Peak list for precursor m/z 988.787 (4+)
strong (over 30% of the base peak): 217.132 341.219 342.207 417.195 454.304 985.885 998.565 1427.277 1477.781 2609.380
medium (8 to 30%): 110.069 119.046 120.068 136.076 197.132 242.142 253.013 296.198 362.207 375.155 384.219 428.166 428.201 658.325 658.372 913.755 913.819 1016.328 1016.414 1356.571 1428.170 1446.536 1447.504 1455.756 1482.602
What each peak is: 2609.380 (y24); 1427.277 (y26 2+); 1477.781 (y27 2+); 341.219 (b3); 454.304 (b4); 998.565 (b10); 375.155 (int TGSE)
Sequence: NIIIATGSEVTPFPGIEIDEERIVSSTGALELKEVPK, tentative

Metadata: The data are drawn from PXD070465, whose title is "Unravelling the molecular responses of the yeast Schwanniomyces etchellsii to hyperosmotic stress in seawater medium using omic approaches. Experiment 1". Recorded for this sample: organism: Schwanniomyces etchellsii; strain: CECT 11406; material: yeast cells. The proteins had been digested by trypsin. Recorded on TripleTOF 6600+.